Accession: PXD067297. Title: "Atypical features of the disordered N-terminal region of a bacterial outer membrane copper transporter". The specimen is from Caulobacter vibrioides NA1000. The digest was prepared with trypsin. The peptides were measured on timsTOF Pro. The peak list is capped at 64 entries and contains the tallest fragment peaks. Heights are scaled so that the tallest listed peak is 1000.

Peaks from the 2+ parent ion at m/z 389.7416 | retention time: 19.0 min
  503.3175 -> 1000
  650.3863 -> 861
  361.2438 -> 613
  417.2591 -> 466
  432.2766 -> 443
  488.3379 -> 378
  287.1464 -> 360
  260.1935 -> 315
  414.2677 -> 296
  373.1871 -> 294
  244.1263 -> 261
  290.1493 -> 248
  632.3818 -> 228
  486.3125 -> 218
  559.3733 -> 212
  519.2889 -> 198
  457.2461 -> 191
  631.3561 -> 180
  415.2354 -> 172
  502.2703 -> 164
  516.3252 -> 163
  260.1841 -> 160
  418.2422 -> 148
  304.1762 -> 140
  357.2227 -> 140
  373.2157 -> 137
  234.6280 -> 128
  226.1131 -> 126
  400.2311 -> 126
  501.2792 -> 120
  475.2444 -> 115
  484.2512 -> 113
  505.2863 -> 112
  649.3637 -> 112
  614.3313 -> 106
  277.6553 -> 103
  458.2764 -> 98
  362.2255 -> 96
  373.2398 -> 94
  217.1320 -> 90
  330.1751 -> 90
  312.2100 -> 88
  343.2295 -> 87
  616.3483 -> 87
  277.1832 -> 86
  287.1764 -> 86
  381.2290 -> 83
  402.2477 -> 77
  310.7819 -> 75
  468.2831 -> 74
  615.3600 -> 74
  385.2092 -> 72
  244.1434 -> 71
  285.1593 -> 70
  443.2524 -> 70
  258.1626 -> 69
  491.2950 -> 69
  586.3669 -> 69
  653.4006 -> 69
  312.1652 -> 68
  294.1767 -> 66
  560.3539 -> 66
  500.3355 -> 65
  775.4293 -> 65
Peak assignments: 260.19 is y2+ +LK; 361.24 is y3+ +T; 432.28 is y4+ +A; 503.32 is y5+ +A; 650.39 is y6+ +F; 418.24 is b4+; 519.29 is b5+ +T; 632.38 is b6+ +L; 343.23 is y3-H2O+; 414.27 is y4-H2O+; 258.16 is b2-H2O+; 330.18 is b3-NH3+; 400.23 is b4-H2O+; 501.28 is b5-H2O+; 502.27 is b5-NH3+; 491.30 is a5+; 381.23 is prec-NH3++; 244.13 is int(AAT); 290.15 is int(FAA)
Match: KFAATLK, probability 0.99
Formula: C37H63N9O9
Monoisotopic mass: 777.4749 Da
Mass error: -8.0 ppm
Explained intensity: 48%
Backbone bonds with an ion: 6 of 6
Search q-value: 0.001
Source protein: Two-component response regulator protein (CCNA_01845, A0A0H3C8Y0)
Taxon: Caulobacter vibrioides
Cleavage: one end was not made by the enzyme
Order not fixed by the main ion series: none